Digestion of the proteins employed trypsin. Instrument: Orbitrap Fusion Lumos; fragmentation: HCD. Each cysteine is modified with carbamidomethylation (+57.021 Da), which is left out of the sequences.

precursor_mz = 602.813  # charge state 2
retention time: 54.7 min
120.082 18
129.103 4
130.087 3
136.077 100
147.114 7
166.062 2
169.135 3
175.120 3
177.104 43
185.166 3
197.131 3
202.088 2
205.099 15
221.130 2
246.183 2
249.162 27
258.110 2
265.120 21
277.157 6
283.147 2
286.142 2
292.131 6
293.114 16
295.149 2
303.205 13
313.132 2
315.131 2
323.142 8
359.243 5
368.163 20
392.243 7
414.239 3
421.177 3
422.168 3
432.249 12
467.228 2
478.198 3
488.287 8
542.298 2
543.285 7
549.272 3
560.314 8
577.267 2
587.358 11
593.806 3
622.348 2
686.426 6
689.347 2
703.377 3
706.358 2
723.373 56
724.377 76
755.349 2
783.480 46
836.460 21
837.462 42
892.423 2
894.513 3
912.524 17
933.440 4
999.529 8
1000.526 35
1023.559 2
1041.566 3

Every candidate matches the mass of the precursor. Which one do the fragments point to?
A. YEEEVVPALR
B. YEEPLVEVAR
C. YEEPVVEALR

Option C: YEEPVVEALR. Matched b and y ion counts: 7 for A, 7 for B and 10 for C.

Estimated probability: 90%
Assigned peaks:
136.077  Imm-Y
175.120  y1
265.120  a2
293.114  b2
359.243  y3
392.243  y7^2
488.287  y4
587.358  y5
686.426  y6
783.480  y7
894.513  y8-H2O
912.524  y8
1023.559  y9-H2O
1041.566  y9
Probably co-isolated: GFYIYQEGVK (2+, m/z 602.31): y1 147.114, b2 205.099, y2 246.183, y3 303.205, b3 368.163, y4 432.249, y6 723.373, y7 836.460, y8 999.529